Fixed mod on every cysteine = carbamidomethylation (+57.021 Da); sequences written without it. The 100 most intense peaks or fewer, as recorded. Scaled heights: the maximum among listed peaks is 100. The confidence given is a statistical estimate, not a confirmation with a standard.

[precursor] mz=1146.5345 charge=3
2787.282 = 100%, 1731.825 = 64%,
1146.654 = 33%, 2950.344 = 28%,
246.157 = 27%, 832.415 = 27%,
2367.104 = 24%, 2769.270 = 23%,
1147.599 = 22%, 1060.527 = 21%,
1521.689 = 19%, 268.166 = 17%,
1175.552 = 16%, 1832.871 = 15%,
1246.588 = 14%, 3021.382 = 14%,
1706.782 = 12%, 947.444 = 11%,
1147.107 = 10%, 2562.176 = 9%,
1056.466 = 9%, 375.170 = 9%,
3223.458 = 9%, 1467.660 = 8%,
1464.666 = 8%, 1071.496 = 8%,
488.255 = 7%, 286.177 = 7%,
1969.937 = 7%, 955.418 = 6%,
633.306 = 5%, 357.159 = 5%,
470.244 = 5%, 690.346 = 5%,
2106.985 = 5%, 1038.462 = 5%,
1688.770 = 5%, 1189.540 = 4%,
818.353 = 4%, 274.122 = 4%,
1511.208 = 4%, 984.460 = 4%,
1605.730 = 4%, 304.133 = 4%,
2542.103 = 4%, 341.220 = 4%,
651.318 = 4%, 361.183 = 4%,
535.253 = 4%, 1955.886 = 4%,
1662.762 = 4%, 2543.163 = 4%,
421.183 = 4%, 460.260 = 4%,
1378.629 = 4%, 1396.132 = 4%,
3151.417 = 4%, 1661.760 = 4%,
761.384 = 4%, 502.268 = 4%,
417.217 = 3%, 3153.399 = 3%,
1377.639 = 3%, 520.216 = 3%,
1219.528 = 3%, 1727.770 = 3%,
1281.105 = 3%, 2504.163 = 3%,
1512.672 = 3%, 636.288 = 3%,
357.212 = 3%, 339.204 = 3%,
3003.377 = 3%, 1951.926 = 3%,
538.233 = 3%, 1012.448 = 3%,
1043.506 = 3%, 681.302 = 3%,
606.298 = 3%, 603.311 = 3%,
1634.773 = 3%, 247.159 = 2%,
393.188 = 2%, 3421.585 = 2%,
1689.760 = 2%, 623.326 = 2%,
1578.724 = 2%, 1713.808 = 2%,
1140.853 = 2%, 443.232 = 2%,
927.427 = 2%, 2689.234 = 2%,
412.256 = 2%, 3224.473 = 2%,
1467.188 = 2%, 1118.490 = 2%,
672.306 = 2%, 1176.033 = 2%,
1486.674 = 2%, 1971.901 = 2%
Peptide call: LTAMAYPEGHPYHHTPIGSMADLDAASLEDAR
Estimated probability: 0.99
PTMs: none
Calculated monoisotopic mass: 3436.5816 Da
Bond coverage: 26 of 31
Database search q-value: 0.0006
From protein: Protease 3 (ptrA1, A0ABY3YYB7)
Position in protein: 161-192
Protein's organism: Streptomyces rimosus
Neutral mass: 3436.582 Da
Annotated peaks:
246.157	y_2
361.183	y_3
603.311	y_5
690.346	y_6
761.384	y_7
832.415	y_8
947.444	y_9
1060.527	y_10
1175.552	y_11
1246.588	y_12
1377.639	y_13
1464.666	y_14
1521.689	y_15
1634.773	y_16
1731.825	y_17
1832.871	y_18
1969.937	y_19
2106.985	y_20
2367.104	y_22
2504.163	y_23
1281.105	y_24++
2787.282	y_26
2950.344	y_27
3021.382	y_28
1511.208	y_28++
3223.458	y_30
286.177	b_3
417.217	b_4
488.255	b_5
651.318	b_6
1071.496	b_10
1605.730	b_14
1706.782	b_15
1189.540	b_22++
1043.506	y_10-NH3
1713.808	y_17-H2O
1951.926	y_19-H2O
2543.163	y_24-H2O
2769.270	y_26-H2O
3003.377	y_28-H2O
268.166	b_3-H2O
470.244	b_5-H2O
633.306	b_6-H2O
1688.770	b_15-H2O
460.260	a_5
623.326	a_6
1140.853	precursor-NH3+++
274.122	internal-AMA
304.133	internal-TAM
375.170	internal-TAMA
421.183	internal-PEGH
636.288	internal-PYHHT
681.302	internal-PEGHPY
247.159	y_2 13C
1689.760	b_15-H2O 13C
3224.473	y_30 13C

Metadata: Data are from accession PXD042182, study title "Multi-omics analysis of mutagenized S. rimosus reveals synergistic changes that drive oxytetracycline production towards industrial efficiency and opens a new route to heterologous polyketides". Sample source (organism): Streptomyces rimosus subsp. rimosus. Conditions of this sample: material: cells. Protein cleavage by trypsin. For these measurements the instrument was Q Exactive HF. Peaks come from MaxQuant's processed lists, in which most multiply charged fragments are given as 1+.